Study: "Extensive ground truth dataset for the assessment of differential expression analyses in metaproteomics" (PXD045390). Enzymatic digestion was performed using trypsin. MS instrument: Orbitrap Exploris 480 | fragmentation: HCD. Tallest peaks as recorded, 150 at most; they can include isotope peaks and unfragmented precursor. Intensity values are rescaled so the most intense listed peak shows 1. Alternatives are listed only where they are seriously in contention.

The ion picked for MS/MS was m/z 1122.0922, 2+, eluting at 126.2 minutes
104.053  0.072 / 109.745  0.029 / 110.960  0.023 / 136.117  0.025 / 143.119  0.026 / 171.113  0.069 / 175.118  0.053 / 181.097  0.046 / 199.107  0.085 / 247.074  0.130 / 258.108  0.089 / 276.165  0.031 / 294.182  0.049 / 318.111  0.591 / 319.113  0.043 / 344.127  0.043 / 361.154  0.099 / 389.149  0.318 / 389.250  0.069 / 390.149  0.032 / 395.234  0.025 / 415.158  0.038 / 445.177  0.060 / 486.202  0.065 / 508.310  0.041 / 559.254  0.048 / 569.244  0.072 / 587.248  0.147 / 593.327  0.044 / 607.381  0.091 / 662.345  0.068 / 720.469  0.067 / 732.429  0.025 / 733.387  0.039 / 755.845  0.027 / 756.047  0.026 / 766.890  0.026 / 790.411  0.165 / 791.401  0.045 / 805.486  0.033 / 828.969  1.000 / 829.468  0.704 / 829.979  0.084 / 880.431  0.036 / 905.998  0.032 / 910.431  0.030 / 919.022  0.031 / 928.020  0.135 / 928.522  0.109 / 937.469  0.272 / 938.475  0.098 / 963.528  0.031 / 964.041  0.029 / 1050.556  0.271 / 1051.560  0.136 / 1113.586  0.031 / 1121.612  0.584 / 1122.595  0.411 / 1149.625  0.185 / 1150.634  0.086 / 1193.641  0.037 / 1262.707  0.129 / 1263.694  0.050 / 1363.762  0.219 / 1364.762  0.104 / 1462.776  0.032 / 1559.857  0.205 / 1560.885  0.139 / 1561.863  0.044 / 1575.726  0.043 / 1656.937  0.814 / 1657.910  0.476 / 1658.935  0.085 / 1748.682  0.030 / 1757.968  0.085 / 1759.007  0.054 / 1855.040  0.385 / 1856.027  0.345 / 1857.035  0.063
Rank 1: MDAAPTPPVTLVIFGATGDLTR [almost certain, 99%]
Modifications: none; Monoisotopic mass: 2242.1668 Da; Precursor error: +1.4 ppm; Share of listed intensity explained: 69%; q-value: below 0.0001; Neutral mass: 2242.170 Da; Order not shown by the fragments: M1-D2, P7-V9, T17-D19
Peak assignments: 104.053 (M immonium), 171.113 (internal PT-CO), 175.118 (y1), 181.097 (internal PT-H2O), 199.107 (internal PT), 247.074 (b2), 258.108 (internal DAA), 276.165 (y2), 294.182 (internal PPV), 318.111 (b3), 319.113 (b3 M+1), 361.154 (a4), 389.149 (b4), 389.250 (y3), 390.149 (b4 M+1), 486.202 (b5), 508.310 (internal PPVTL), 559.254 (a6), 569.244 (b6-H2O), 587.248 (b6), 593.327 (internal PTPPVT), 607.381 (internal PPVTLV), 662.345 (y6), 733.387 (y7), 790.411 (y8), 828.969 (y16^2), 829.468 (y16^2 M+1), 880.431 (b9), 919.022 (y18-H2O^2), 928.020 (y18^2), 928.522 (y18^2 M+1), 937.469 (y9), 938.475 (y9 M+1), 963.528 (y19^2), 1050.556 (y10), 1051.560 (y10 M+1), 1113.586 (p-NH3^2), 1149.625 (y11), 1150.634 (y11 M+1), 1262.707 (y12), 1363.762 (y13), 1364.762 (y13 M+1), 1656.937 (y16), 1757.968 (y17), 1855.040 (y18)